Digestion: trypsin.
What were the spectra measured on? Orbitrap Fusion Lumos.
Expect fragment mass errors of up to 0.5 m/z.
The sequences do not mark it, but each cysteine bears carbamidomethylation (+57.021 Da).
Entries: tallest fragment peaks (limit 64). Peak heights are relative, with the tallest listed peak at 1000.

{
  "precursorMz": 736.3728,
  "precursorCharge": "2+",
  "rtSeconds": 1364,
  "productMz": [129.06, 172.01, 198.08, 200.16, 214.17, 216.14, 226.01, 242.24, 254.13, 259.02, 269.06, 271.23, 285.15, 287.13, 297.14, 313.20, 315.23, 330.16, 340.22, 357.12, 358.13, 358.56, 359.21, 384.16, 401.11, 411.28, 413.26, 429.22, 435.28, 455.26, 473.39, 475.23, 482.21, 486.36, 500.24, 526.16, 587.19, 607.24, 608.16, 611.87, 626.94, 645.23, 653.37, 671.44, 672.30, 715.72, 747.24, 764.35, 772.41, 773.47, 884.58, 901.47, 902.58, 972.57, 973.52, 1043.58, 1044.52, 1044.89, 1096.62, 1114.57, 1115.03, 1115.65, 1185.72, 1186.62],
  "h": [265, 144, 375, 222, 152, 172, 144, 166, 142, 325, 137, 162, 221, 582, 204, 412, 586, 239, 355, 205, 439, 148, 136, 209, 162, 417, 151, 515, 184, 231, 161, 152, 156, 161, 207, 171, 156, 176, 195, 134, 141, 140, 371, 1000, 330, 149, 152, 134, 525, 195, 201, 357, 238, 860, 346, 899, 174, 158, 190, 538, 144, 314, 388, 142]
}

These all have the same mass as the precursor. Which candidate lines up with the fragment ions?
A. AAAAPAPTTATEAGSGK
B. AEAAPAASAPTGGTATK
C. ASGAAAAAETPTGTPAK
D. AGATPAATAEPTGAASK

The peptide is ASGAAAAAETPTGTPAK (C).

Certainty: firm, 99%
Annotated peaks:
671.44	y7
1043.58	y11
972.57	y10
315.23	y3
287.13	b4
1114.57	y12
772.41	y8
429.22	b6
358.13	b5
411.28	b6-H2O
1185.72	y13
198.08	b3-H2O
653.37	y7-H2O
901.47	y9
340.22	b5-H2O
973.52	y10 iso1
672.30	y7 iso1
129.06	y1-H2O
330.16	a5
902.58	y9 iso1
455.26	y5-H2O
200.16	y2-H2O
500.24	b7
297.14	y3-H2O
773.47	y8 iso1
1096.62	y12-H2O
1044.52	y11 iso1
216.14	b3
473.39	y5
482.21	b7-H2O
1186.62	y13 iso1
269.06	b4-H2O